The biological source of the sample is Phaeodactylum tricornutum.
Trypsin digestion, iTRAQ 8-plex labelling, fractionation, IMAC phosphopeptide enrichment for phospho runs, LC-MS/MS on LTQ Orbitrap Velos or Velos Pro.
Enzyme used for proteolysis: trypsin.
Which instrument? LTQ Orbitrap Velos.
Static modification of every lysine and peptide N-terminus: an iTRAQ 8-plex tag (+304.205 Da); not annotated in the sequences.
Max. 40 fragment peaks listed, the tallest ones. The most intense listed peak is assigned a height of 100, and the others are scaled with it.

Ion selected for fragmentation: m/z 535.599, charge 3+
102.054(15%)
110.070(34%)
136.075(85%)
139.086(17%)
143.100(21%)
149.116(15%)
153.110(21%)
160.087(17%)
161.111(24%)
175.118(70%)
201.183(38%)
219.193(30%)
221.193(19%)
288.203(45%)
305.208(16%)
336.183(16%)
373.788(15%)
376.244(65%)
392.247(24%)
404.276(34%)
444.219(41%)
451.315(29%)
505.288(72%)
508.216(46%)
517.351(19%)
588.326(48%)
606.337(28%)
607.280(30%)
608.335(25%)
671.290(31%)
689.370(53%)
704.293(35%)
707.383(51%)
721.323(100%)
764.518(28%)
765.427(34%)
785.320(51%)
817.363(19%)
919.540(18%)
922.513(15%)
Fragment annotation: y1 +R at 175.12 | y4 +GM[Oxidation]E at 508.22 | y6 +NY at 785.32 | b1 +A at 376.24 | b2 +E at 505.29 | b3 +T at 606.34 | b4 +T at 707.38 | y4-64 at 444.22 | y5-64 at 607.28 | y6-64 at 721.32 | b3-18 at 588.33 | b4-18 at 689.37 | E immonium at 102.05 | Y immonium at 136.08
Sequence: AETTLNYGM[Oxidation]ER
Confidence: 99%
Mods: oxidation on M9
Formula: C60[13C]7H109N18[15N]O24S
From protein: Coatomer subunit beta' (COPbeta2, B7FZS9)
Residues: 263-273
Species: Phaeodactylum tricornutum
Precursor neutral mass: 1603.775 Da
Residues whose order the peaks leave open: N6-Y7, G8-E10